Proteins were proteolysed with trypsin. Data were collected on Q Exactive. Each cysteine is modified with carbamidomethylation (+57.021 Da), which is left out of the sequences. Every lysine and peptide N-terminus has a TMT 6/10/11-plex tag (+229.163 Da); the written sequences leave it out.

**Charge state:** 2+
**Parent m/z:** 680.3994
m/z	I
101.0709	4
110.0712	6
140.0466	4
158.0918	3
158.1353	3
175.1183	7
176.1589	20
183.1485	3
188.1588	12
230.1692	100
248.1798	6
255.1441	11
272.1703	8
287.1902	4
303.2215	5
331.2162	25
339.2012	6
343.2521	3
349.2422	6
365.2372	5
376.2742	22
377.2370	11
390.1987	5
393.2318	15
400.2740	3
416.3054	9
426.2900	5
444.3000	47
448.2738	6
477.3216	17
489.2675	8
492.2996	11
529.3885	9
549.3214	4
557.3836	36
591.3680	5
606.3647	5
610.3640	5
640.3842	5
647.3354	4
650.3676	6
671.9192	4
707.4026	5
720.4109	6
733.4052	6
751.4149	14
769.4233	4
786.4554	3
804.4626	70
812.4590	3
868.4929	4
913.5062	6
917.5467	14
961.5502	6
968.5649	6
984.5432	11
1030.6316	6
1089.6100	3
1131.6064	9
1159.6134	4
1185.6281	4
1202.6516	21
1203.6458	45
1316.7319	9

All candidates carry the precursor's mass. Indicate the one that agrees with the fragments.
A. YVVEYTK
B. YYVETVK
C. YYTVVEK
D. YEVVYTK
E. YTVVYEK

The answer is A. For the b and y ions, the match counts are 9 for A, 3 for B, 3 for C, 6 for D and 3 for E.

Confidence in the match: 99%
Fragment matches:
  376.27 y1
  477.32 y2
  640.38 y3
  769.42 y4
  868.49 y5
  393.23 b1
  492.30 b2
  591.37 b3
  720.41 b4
  751.41 y4-H2O
  365.24 a1
  230.17 whole tag